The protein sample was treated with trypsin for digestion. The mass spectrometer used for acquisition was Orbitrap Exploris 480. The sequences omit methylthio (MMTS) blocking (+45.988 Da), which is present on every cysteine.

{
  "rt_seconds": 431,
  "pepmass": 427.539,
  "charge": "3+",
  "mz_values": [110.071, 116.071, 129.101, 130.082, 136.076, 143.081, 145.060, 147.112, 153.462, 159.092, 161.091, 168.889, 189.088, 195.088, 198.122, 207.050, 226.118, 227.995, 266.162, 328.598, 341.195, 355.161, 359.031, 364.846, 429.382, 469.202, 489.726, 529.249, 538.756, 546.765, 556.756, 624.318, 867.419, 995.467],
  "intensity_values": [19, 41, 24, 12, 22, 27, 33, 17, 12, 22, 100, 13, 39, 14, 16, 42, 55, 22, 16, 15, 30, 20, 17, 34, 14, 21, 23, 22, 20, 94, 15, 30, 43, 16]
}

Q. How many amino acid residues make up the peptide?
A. The peptide has 11 residues.

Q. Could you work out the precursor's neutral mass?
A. 1279.595 Da. Working: subtract the proton mass 1.00728 from the m/z, then multiply by 3.

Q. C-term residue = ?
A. It is lysine (K).

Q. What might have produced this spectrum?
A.
1. TSPQENPWGHK (99%)

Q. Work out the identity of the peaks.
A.
147.112 y1
341.195 y3
624.318 y5
867.419 y7
995.467 y8
546.765 y9 2+
364.846 y9 3+
189.088 b2
129.101 y1-H2O
266.162 y2-H2O
489.726 y8-NH3 2+
161.091 a2
195.088 int GH
198.122 int PQ-CO
226.118 int PQ
355.161 int PQE
469.202 int PQEN
110.071 imm H
159.092 imm W